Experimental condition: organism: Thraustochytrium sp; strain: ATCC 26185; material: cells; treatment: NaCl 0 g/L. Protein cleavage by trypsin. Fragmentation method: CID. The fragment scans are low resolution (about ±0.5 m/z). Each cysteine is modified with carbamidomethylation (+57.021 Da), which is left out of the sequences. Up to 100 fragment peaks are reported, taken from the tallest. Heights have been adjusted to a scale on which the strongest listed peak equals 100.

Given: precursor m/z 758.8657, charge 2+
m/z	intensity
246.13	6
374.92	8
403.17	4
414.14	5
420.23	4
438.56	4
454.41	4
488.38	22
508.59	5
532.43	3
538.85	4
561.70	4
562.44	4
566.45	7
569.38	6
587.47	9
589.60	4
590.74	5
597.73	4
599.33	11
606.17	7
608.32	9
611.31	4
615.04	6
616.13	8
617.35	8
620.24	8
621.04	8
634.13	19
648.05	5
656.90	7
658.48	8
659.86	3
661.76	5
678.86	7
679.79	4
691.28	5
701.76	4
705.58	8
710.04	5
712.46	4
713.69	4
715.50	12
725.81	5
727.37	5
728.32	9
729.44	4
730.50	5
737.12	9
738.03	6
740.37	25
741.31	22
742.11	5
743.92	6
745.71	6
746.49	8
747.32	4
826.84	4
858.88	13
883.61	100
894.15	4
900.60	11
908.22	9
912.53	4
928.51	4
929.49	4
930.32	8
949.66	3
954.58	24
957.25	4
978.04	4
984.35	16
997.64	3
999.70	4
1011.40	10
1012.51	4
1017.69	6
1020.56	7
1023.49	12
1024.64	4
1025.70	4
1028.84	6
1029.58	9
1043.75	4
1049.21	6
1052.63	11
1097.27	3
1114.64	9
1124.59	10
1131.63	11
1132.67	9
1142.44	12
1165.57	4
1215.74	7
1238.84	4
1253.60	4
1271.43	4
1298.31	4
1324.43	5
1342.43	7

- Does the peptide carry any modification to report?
  Negative.

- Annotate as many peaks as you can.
  246.13 y2
488.38 y4
587.47 y5
658.48 y6
883.61 y8
954.58 y9
1114.64 y10
1215.74 y11
608.32 y11^2
403.17 b3
634.13 b5
930.32 b8
1029.58 b9
1142.44 b10
569.38 y5-18
599.33 y11-18^2
912.53 b8-18
1011.40 b9-18
1124.59 b10-18
1253.60 b11-18

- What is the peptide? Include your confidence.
  * WDTCAPQAVIEAR (confidence 99%)